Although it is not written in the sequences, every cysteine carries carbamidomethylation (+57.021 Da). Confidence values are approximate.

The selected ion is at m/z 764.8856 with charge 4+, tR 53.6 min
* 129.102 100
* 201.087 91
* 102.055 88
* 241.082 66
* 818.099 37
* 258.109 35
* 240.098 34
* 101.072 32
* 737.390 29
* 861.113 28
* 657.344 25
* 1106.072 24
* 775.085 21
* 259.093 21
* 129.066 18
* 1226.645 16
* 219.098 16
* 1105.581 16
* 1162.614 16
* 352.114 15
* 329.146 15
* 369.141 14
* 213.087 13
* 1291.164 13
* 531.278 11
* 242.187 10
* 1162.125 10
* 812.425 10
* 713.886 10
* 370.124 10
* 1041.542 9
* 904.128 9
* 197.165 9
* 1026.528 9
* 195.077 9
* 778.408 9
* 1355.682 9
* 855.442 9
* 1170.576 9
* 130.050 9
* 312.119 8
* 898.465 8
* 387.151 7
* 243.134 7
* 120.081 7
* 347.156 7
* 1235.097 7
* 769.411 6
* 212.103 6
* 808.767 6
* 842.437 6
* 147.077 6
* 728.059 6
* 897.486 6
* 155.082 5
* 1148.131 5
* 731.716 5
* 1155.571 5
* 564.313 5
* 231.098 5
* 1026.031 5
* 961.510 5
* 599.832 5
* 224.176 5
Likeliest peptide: KLSSDVRNLNADLEQLREQLEEEQEA
Estimated probability: 99%
PTMs: none | Formula: C126H210N38O50 | Theoretical neutral mass: 3055.5058 Da | Error: +2.4 ppm | Bond coverage: 15 of 25 | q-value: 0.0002
Fragment ions:
101.072,imm(Q)
102.055,imm(E)
201.087,y(2)-18
219.098,y(2)
224.176,b(2)-18
242.187,b(2)
329.146,y(3)-18
347.156,y(3)
369.141,internal EEQ-18
387.151,internal EEQ
531.278,b(5)
564.313,b(10)^2
599.832,b(11)^2
657.344,b(12)^2
713.886,b(13)^2
737.390,b(19)^3
775.085,b(20)^3
778.408,b(14)^2
818.099,b(21)^3
842.437,b(15)^2
861.113,b(22)^3
904.128,b(23)^3
1041.542,b(18)^2
1105.581,b(19)^2
1162.125,b(20)^2
1226.645,b(21)^2
1291.164,b(22)^2
1355.682,b(23)^2

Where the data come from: Organism of origin: Macrostomum lignano. The sample: strain: DV1; material: tail tissue; extract: deglycosylated. Peptides were generated by digestion with Lys-N. The instrument in this experiment was Q Exactive; ions were fragmented by HCD.